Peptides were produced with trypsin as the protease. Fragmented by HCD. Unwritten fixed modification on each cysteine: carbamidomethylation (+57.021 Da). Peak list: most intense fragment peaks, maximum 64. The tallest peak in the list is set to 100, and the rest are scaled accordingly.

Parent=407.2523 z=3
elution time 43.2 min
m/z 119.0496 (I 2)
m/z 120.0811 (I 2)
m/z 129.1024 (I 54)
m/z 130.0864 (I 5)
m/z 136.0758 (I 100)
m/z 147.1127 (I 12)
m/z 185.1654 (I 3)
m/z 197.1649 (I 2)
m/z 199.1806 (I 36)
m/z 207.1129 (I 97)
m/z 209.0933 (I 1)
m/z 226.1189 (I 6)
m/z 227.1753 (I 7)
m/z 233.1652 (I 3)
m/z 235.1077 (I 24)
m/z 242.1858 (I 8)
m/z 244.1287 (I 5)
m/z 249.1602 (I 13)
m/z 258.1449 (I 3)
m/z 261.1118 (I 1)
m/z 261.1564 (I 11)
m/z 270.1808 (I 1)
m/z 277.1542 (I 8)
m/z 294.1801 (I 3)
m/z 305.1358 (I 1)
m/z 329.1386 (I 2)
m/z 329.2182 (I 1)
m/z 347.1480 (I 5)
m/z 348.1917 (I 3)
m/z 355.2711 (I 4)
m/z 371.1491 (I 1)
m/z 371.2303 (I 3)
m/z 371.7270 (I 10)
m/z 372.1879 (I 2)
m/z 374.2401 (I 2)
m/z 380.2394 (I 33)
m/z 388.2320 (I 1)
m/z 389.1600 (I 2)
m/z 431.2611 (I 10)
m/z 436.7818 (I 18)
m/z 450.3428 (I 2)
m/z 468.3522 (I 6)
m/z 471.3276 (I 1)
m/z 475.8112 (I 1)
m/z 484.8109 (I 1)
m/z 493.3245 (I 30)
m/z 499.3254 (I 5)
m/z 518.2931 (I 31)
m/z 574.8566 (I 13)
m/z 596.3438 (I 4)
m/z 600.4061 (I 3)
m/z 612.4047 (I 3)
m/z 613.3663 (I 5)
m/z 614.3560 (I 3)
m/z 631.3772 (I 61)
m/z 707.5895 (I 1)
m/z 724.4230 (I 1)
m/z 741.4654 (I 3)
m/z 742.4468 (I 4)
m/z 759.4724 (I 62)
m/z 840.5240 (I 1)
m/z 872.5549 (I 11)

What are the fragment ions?
y1	147.1127
y2	261.1564
y3	374.2401
y4	431.2611
y5	518.2931
y6	631.3772
y7	759.4724
y7++	380.2394
y8	872.5549
y8++	436.7818
y9++	493.3245
y9+++	329.2182
y10++	574.8566
b2	235.1077
b3	348.1917
y1-H2O	129.1024
y1-NH3	130.0864
y2-NH3	244.1287
y6-H2O	613.3663
y6-NH3	614.3560
y7-H2O	741.4654
y7-NH3	742.4468
y7-H2O++	371.2303
y7-NH3++	371.7270
y9-NH3++	484.8109
a2	207.1129
int LI-CO	199.1806
int LI	227.1753
int IK	242.1858
int YL-CO	249.1602
int LSG	258.1449
int YL	277.1542
int LIK	355.2711
int SGLN	372.1879
int LIKL	468.3522
Imm-Y	136.0758

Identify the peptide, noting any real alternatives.
1. AYLIKLSGLNK (confident)